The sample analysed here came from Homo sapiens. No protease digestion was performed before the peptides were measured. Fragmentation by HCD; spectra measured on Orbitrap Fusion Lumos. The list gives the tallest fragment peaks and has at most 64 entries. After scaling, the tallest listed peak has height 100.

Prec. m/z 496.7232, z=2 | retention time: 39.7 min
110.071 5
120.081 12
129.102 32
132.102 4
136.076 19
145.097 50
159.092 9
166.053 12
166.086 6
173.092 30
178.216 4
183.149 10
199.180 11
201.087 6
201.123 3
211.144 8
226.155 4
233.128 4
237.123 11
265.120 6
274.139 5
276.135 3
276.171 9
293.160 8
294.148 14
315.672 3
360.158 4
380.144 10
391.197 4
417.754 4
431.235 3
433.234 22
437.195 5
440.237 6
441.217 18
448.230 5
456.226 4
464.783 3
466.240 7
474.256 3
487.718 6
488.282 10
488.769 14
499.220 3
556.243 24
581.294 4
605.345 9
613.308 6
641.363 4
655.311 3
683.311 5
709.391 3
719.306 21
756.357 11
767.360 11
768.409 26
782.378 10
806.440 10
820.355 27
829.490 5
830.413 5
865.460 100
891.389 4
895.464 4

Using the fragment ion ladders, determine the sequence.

The precursor sits at m/z 496.7232 with charge 2+, so the neutral mass is 991.432 Da.

The y ions, taken from the C-terminus, build up from water plus a proton (19.018):
y1 166.053: +147.035 = M(+15.99)
y2 294.148: +128.095 = K
y3 441.217: +147.069 = F
y4 556.243: +115.026 = D
y5 719.306: +163.063 = Y
y6 820.355: +101.049 = T
y7 891.389: +71.034 = A
Last y ion to whole peptide (MH+): 101.05 = T

Starting from a proton (1.007), the b series reads from the N-terminus:
b2 173.092: +172.085 = perhaps A + T (order unknown)
b3 274.139: +101.047 = T

The peptide comes out as TATYDFKM(+15.99), calculated mass 991.432 Da.

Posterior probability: 99%
Peak annotations: 120.081 = immonium F, 136.076 = immonium Y, 145.097 = a2, 166.053 = y1, 173.092 = b2, 274.139 = b3, 276.135 = y2-H2O, 294.148 = y2, 360.158 = y5++, 380.144 = internal TYD, 391.197 = internal DFK, 441.217 = y3, 487.718 = p-H2O++, 556.243 = y4, 655.311 = y5-CH4SO, 719.306 = y5, 756.357 = y6-CH4SO, 820.355 = y6, 891.389 = y7